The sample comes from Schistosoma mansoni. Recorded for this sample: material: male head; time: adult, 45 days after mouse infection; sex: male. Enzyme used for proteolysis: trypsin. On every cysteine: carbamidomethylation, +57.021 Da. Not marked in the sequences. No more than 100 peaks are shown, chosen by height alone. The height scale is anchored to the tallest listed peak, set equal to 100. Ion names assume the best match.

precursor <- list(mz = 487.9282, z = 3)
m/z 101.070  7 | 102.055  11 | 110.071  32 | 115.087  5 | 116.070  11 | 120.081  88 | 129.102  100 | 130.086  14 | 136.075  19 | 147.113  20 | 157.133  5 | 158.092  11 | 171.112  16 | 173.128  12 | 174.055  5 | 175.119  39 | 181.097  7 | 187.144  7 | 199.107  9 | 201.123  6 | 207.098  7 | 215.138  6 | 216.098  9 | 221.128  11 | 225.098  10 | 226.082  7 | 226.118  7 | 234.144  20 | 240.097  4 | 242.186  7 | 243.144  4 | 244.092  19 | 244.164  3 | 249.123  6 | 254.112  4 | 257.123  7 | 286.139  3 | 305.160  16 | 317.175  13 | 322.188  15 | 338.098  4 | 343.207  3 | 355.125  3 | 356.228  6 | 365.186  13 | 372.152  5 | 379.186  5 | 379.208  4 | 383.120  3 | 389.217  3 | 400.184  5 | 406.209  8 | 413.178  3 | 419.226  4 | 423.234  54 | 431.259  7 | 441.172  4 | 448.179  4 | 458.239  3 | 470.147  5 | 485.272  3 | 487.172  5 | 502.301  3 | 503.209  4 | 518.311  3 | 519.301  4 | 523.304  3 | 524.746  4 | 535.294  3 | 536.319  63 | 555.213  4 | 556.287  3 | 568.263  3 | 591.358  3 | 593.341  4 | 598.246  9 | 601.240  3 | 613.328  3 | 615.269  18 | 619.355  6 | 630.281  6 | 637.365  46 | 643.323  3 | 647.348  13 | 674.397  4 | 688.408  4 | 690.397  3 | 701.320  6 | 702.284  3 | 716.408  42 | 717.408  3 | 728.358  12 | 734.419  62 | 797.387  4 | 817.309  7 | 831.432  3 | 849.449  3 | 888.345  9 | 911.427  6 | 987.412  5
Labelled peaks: imm F at 120.081, y4 at 536.319, y6 at 734.419, y3 at 423.234, y5 at 637.365, y6-H2O at 716.408, y1 at 175.119, internal NE at 244.092, internal PT-CO at 171.112, y2-NH3 at 305.160, y2 at 322.188, b6 at 728.358, internal TF-CO at 221.128, imm E at 102.055, y1-NH3 at 158.092, internal PT at 199.107, internal NE-CO at 216.098, y3-NH3 at 406.209, b2 at 242.186, imm Q at 101.070, internal TL-CO at 187.144, internal PT-H2O at 181.097, internal NE-H2O at 226.082, b3 at 356.228, internal TL at 215.138, internal TF at 249.123, y5-H2O at 619.355, internal NEQ at 372.152, internal KN at 243.144, y6-H2O iso1 at 717.408, b5 at 613.328, b4 at 485.272, y7 at 849.449, y7-H2O at 831.432, y4-H2O at 518.311
Top candidate: IKNEQDPTLTFR
ID confidence: 98%
Alternative assignments: none found
Mods: none
Chemical formula: C64H104N18O21
Error: +0.3 ppm
From protein: Succinate dehydrogenase [ubiquinone] iron-sulfur subunit, mitochondrial (A0A5K4EI03)
Protein positions: 41-52
Taxon: Schistosoma mansoni
Residues the ladder does not order: I1-K2
Another precursor seems to contribute: LSESHNFDAVMSK, charge 3, m/z 488.90; its peaks: y1 at 147.113, b2 at 201.123, y2 at 234.144, y3 at 365.186, y5 at 535.294, y7 at 797.387, y8 at 911.427